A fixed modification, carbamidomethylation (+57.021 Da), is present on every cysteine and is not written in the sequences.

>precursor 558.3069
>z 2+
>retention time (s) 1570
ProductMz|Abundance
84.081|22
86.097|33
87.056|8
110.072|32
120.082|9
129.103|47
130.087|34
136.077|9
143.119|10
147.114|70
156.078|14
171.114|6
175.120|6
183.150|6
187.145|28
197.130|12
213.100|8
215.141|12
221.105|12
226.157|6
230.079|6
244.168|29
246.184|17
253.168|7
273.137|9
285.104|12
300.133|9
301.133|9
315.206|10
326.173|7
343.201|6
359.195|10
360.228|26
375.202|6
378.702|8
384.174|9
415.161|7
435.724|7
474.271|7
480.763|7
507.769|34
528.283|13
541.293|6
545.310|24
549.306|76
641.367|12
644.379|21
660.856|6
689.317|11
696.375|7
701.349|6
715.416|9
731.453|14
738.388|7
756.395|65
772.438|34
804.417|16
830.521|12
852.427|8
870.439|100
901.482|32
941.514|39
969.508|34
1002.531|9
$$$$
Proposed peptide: LTEGAVAVAER
Est. probability: 99%
Alternative assignments: none found
Mods: none
Molecular formula: C47H82N14O17
Explained intensity: 28%
Backbone bonds with an ion: 9 of 10
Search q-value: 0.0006
Interpreted peaks: 549.31 is p-H2O^2; 772.44 is y8; 86.10 is immonium L/I; 901.48 is y9; 187.15 is a2; 545.31 is y5; 644.38 is y6; 528.28 is y5-NH3; 197.13 is b2-H2O; 215.14 is b2; 715.42 is y7; 1002.53 is y10; 474.27 is y4; 326.17 is b3-H2O; 375.20 is y3; 175.12 is y1
Further peaks fit a co-eluting peptide: M(ox)HVVAFVAPK, charge 2, m/z 557.81; its peaks: 147.11 is y1; 244.17 is y2; 285.10 is b2; 315.21 is y3; 384.17 is b3; 701.35 is b6; 731.45 is y7; 830.52 is y8

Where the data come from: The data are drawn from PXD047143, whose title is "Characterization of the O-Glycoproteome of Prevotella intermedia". The sample is from Prevotella intermedia ATCC 25611 = DSM 20706. Sample conditions: strain: ATCC 25611. The peptides come from proteins digested with trypsin. Note that the instrument was Orbitrap Fusion Lumos.